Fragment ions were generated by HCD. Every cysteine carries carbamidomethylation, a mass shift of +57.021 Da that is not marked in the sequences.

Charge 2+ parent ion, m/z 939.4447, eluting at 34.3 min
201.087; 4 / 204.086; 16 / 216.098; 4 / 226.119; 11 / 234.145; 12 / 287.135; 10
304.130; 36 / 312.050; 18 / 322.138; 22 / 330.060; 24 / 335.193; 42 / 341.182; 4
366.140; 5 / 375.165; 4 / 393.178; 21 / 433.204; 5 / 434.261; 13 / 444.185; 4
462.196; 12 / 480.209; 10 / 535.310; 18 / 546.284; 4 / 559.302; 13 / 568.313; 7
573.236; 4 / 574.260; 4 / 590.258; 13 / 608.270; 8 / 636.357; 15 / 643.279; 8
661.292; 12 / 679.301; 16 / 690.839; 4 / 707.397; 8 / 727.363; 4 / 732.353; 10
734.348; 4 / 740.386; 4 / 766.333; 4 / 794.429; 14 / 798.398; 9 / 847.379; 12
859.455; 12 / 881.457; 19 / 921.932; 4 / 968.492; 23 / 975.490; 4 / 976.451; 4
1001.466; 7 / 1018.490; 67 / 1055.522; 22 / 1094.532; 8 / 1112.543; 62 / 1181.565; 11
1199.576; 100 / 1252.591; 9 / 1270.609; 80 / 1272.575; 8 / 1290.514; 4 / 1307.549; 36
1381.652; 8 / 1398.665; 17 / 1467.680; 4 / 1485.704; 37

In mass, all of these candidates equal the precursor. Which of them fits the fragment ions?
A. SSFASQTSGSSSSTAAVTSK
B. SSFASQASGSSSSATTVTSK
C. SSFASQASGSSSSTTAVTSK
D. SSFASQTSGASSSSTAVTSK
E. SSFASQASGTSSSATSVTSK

Final answer: B, SSFASQASGSSSSATTVTSK. The number of matched b and y ions is 10 for A, 21 for B, 19 for C, 10 for D and 15 for E.

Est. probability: 99%
Identified fragments: 1199.576 y13, 1270.609 y14, 1112.543 y12, 335.193 y3, 1485.704 y16, 304.130 b3-H2O, 968.492 y10, 1055.522 y11, 322.138 b3, 393.178 b4, 881.457 y9, 535.310 y5, 1398.665 y15, 679.301 b7, 636.357 y6, 794.429 y8, 434.261 y4, 590.258 b6-H2O, 661.292 b7-H2O, 234.145 y2, 462.196 b5-H2O, 1181.565 y13-H2O, 480.209 b5, 287.135 int. ASQ, 1252.591 y14-H2O, 1381.652 y15-NH3, 608.270 b6, 1094.532 y12-H2O, 707.397 y7, 216.098 int. SQ, 375.165 b4-H2O, 766.333 b8, 690.839 y15-H2O++, 1467.680 y16-H2O, 734.348 y16-H2O++